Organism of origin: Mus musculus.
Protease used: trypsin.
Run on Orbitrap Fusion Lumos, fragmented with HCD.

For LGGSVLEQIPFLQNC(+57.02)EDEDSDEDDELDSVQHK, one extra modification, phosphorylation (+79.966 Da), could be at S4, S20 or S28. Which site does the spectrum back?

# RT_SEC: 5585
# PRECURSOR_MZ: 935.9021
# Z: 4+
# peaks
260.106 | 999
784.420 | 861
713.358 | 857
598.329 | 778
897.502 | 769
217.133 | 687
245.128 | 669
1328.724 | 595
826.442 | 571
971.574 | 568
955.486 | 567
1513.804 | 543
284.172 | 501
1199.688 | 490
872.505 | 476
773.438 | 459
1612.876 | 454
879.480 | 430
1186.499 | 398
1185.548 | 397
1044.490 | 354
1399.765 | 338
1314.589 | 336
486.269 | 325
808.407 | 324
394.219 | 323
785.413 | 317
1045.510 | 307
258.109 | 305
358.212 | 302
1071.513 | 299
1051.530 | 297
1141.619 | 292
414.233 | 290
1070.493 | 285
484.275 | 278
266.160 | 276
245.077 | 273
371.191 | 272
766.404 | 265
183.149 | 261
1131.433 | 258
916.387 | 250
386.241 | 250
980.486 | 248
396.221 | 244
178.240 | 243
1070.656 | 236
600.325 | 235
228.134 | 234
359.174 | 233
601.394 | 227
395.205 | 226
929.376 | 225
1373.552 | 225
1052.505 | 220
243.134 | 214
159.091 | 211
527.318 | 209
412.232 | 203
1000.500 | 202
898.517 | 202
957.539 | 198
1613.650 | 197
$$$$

The modification is assigned to S20: LGGSVLEQIPFLQNC(+57.02)EDEDS(+79.97)DEDDELDSVQHK. y5 at 598.329, y6 at 713.358 and y7 at 826.442 will fit S20 but will not fit S28. Evidence: b8 at 784.420, b9 at 897.502 and b11 at 1141.619. Fits S20. Does not fit S4.

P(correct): 99%
Fragment annotation: b8 (784.420); y6 (713.358); y5 (598.329); b9 (897.502); y7 (826.442); y8 (955.486); y2 (284.172); b9-H2O (879.480); y10 (1185.548); y11 (1314.589); int. QIPF (486.269); y3-H2O (394.219); int. IPF (358.212); b11 (1141.619); b5 (414.233); int. LEQI (484.275); y2-H2O (266.160); int. LEQ (371.191); b8-H2O (766.404); a5 (386.241); b5-H2O (396.221); b3 (228.134); y3-NH3 (395.205); y16-H3PO4++ (929.376); y23-H3PO4++ (1373.552); y9-H2O (1052.505); b6 (527.318); y3 (412.232); y14-H3PO4 (1613.650)
Likely also present: MQVNAEEVVVGDLVEIK, 2+, precursor 936.50. Ions: b2 (260.106); b3 (359.174); y5 (601.394); y7 (773.438); y8 (872.505); y9 (971.574); y11 (1199.688); y12 (1328.724); y13 (1399.765); y14 (1513.804); y15 (1612.876)